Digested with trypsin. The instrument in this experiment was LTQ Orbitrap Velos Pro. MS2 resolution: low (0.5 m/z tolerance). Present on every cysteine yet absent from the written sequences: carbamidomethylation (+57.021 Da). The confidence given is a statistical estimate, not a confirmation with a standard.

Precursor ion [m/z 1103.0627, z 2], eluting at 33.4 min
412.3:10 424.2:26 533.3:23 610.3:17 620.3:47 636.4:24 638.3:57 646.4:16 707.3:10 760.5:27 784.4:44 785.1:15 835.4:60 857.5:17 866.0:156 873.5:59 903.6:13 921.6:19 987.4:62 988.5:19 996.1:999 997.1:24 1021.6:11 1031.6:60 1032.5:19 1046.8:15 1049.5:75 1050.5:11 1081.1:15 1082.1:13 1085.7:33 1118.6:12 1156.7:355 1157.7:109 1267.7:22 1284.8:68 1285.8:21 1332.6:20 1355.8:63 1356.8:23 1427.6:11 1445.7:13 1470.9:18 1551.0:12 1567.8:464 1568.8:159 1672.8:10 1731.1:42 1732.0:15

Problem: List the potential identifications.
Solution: LTPYYPDAQPADLNLGTVTR (firm)

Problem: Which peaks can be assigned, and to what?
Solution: 533.3 is y5 | 620.3 is b5-H2O | 638.3 is b5 | 646.4 is y6 | 760.5 is y7 | 784.4 is y15(2+) | 866.0 is y16(2+) | 873.5 is y8 | 996.1 is y18(2+) | 1031.6 is b9-H2O | 1049.5 is b9 | 1050.5 is b9 13C | 1156.7 is y11 | 1157.7 is y11 13C | 1267.7 is y12-NH3 | 1284.8 is y12 | 1285.8 is y12 13C | 1332.6 is b12 | 1355.8 is y13 | 1356.8 is y13 13C | 1445.7 is b13 | 1567.8 is y15 | 1568.8 is y15 13C | 1672.8 is b15 | 1731.1 is y16 | 1732.0 is y16 13C

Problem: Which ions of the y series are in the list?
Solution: y5, y6, y7, y8, y11, y12, y13, y15, y16 and y18.

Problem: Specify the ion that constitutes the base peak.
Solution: The ion y18(2+) gives the peak at m/z 996.1; it corresponds to the last 18 residues (PYYPDAQPADLNLGTVTR), charge 2+.